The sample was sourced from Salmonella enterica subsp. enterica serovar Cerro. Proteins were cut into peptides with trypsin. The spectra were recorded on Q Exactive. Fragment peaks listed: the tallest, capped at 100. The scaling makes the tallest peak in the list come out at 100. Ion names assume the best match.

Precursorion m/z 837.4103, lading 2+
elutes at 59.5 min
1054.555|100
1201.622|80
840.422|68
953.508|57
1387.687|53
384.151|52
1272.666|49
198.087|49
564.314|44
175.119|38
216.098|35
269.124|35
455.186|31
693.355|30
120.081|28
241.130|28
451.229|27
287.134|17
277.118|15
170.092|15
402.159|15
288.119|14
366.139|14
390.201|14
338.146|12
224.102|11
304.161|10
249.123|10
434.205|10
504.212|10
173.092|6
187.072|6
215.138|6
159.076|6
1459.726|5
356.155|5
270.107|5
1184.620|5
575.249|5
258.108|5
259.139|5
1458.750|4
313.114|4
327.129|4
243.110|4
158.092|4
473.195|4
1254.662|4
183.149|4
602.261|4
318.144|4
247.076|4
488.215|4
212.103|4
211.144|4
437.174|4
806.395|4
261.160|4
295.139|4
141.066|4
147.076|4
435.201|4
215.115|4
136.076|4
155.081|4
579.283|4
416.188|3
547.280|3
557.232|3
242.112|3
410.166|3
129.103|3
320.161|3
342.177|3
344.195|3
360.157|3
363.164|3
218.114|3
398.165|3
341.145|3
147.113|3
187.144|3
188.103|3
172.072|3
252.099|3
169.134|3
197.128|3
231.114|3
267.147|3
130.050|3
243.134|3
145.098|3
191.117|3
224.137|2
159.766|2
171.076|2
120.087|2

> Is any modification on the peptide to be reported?
No, none to report.

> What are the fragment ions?
175.119,y1+ +R
304.161,y2+ +E
451.229,y3+ +F
564.314,y4+ +L
693.355,y5+ +E
840.422,y6+ +F
953.508,y7+ +L
1054.555,y8+ +T
1201.622,y9+ +F
1272.666,y10+ +A
1387.687,y11+ +D
216.098,b3+ +GGT
287.134,b4+ +A
402.159,b5+ +D
473.195,b6+ +A
158.092,y1-NH3+
434.205,y3-NH3+
198.087,b3-H2O+
269.124,b4-H2O+
384.151,b5-H2O+
455.186,b6-H2O+
602.261,b7-H2O+
188.103,a3+
259.139,a4+
141.066,internal GT-H2O
145.098,internal TA-CO
155.081,internal TA-H2O
159.076,internal GT
173.092,internal TA
187.072,internal AD
187.144,internal TL-CO
197.128,internal TL-H2O
215.138,internal TL
231.114,internal FT-H2O
243.134,internal EL
249.123,internal FT
258.108,internal ADA
261.160,internal LF
270.107,internal TAD-H2O
277.118,internal FE
288.119,internal TAD
320.161,internal AFT
390.201,internal LFE
120.081,imm F

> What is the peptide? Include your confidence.
GGTADAFTLFELFER
Certainty: 0.99

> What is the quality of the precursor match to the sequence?
The calculated m/z comes out at 837.4121, for an error of -2.2 ppm.

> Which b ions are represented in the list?
b3, b4, b5 and b6.